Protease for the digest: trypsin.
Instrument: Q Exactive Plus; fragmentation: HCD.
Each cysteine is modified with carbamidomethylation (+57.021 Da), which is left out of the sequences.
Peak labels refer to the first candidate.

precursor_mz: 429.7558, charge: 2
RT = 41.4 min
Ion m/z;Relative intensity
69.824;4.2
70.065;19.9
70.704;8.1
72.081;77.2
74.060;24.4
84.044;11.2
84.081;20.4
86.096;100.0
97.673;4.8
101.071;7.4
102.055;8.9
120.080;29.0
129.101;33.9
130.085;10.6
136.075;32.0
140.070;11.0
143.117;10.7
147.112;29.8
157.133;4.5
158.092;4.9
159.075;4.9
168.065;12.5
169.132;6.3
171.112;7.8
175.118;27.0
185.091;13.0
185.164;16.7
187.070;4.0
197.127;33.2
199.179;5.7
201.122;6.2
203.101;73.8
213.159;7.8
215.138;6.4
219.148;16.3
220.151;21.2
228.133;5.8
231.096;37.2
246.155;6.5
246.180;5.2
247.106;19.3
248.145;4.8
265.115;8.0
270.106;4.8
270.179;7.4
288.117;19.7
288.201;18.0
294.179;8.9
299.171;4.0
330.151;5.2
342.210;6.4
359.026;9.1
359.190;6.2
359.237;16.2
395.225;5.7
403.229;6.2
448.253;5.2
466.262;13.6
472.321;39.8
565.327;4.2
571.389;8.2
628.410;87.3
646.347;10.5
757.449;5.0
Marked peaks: y1 +R (175.118); y2 +A (246.155); y3 +L (359.237); y4 +I (472.321); y5 +V (571.389); y6 +G (628.410); y7 +E (757.449); b2 +TE (231.096); b3 +G (288.117); y1-NH3 (158.092); y3-NH3 (342.210); b3-H2O (270.106); a1 (74.060); a2 (203.101); int EG-CO (159.075); int VI-CO (185.164); int EG (187.070); int VI (213.159); int GVI (270.179); Imm-V (72.081); Imm-E-H2O (84.044); Imm-L/I (86.096); Imm-E (102.055)
Interpretation: TEGVILAR (confident)
Molecular formula: C37H67N11O12 | Explained intensity: 55% | Cleavages seen: 7 of 7 | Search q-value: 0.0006 | Precursor neutral mass: 857.497 Da | Order taken from the database: none